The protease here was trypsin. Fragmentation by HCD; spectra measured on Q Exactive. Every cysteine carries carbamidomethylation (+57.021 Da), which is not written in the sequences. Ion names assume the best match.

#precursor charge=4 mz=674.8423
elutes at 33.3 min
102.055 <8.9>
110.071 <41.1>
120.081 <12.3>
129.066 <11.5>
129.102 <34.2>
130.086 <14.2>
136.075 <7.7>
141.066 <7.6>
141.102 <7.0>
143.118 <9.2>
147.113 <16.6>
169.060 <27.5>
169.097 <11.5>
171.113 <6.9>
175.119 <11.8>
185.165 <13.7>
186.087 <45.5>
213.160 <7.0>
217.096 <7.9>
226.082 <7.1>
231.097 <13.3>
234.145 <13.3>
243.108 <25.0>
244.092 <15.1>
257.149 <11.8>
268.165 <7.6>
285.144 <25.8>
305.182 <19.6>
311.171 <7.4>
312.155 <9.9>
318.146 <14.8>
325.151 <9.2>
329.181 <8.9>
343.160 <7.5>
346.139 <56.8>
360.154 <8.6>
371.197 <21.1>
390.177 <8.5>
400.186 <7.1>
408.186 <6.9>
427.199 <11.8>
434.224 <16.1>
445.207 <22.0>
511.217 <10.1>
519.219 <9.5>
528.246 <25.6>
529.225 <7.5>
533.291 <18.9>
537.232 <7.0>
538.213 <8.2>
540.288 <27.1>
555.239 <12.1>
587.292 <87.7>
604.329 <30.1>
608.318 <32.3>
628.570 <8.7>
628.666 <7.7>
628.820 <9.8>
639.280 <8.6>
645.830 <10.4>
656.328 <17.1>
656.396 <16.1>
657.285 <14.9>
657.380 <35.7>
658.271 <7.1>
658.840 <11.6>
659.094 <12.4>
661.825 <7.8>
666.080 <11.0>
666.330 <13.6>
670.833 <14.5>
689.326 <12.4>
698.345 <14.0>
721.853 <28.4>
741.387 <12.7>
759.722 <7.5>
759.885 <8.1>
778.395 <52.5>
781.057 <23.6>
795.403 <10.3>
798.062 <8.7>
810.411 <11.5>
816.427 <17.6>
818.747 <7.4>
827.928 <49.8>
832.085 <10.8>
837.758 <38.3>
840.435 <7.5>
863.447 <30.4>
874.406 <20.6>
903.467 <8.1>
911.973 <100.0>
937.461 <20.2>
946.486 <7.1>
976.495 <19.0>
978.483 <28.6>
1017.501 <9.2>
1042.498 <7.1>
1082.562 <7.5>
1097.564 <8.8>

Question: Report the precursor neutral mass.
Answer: In daltons, 2695.340, from (m/z − 1.00728) × 4.

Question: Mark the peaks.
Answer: y1 at 147.113, y2 at 234.145, y3 at 305.182, y4 at 434.224, y5 at 533.291, y6 at 604.329, y7 at 741.387, y7++ at 371.197, y9 at 1017.501, y13++ at 721.853, y14++ at 778.395, y15++ at 827.928, y16++ at 863.447, y17++ at 911.973, y17+++ at 608.318, y18++ at 976.495, y20++ at 1097.564, y21+++ at 781.057, y22+++ at 818.747, y23+++ at 837.758, y23++++ at 628.570, b2 at 186.087, b3 at 243.108, b8 at 874.406, b10 at 1042.498, b16++ at 840.435, b18++ at 978.483, b19+++ at 698.345, b22+++ at 798.062, y1-H2O at 129.102, y1-NH3 at 130.086, y17-NH3++ at 903.467, b2-NH3 at 169.060, b3-NH3 at 226.082, b8-CH4SO at 810.411, precursor-CH4SO++++ at 658.840, internal PA-CO at 141.102, internal GI-CO at 143.118, internal PA at 169.097, internal GI at 171.113, internal VI-CO at 185.165, internal VI at 213.160, internal PAV at 268.165, internal GIM(+15.99) at 318.146, internal PDF at 360.154, internal M(+15.99)NK at 390.177, internal M(+15.99)NKE at 519.219, imm. E at 102.055, imm. H at 110.071, imm. F at 120.081, y23++++ iso1 at 628.820, precursor-CH4SO++++ iso1 at 659.094

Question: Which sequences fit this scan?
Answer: GQGIM(+15.99)NKEPAVIGRPDFEHAVEASK
Conf.: very strong, 99%